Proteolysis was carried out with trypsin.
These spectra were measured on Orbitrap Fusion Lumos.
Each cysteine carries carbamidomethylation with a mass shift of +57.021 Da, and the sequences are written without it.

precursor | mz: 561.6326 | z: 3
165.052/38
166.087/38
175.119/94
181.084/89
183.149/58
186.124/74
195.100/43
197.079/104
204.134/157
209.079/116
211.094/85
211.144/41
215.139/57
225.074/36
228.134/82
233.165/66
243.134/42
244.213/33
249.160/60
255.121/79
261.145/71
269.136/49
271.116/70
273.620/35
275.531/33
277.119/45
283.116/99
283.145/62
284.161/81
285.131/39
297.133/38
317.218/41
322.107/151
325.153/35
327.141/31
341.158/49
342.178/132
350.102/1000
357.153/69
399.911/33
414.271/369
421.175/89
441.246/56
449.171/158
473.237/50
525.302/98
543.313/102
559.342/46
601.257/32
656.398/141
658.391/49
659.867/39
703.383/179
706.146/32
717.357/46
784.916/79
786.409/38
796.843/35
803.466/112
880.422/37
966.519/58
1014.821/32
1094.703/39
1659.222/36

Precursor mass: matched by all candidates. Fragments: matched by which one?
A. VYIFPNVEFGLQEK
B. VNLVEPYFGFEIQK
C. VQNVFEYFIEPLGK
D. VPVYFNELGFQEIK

Result: C, VQNVFEYFIEPLGK.

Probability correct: 99%
Explained peaks: 186.124 y2-H2O, 204.134 y2, 228.134 b2, 317.218 y3, 325.153 b3-NH3, 342.178 b3, 414.271 y4, 441.246 b4, 525.302 y5-H2O, 543.313 y5, 656.398 y6, 717.357 b6, 803.466 y7, 880.422 b7